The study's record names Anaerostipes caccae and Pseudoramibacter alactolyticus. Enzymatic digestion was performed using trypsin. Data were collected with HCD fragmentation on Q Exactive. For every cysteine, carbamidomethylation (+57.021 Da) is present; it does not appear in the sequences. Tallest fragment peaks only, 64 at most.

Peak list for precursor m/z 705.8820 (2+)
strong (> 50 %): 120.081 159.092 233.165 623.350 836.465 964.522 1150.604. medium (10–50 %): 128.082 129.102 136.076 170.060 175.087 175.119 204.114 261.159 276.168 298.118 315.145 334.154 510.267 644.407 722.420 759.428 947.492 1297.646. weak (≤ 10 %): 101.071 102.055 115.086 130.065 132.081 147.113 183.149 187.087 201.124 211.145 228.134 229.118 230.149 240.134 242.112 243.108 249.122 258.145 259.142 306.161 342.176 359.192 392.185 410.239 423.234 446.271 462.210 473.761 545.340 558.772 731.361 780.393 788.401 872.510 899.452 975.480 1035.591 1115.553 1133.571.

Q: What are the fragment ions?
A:
175.119 → y1 +R
276.168 → y2 +T
423.234 → y3 +F
510.267 → y4 +S
623.350 → y5 +L
722.420 → y6 +V
836.465 → y7 +N
964.522 → y8 +Q
1150.604 → y9 +W
261.159 → b2 +IF
788.401 → b6
259.142 → y2-NH3
947.492 → y8-NH3
473.761 → y8-H2O^2
1133.571 → y9-NH3
233.165 → a2
201.124 → internal LS
243.108 → internal QN
249.122 → internal FT
306.161 → internal FW-CO
315.145 → internal WQ
334.154 → internal FW
342.176 → internal QNV
101.071 → imm. Q
120.081 → imm. F
159.092 → imm. W

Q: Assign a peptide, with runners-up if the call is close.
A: IFWQNVLSFTR (prob. 0.99)

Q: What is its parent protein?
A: Transcriptional regulator, GntR family (ANACAC_02205, B0MFV5, Anaerostipes caccae), residues 162 to 172.

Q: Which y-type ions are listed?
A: y1, y2, y3, y4, y5, y6, y7, y8 and y9.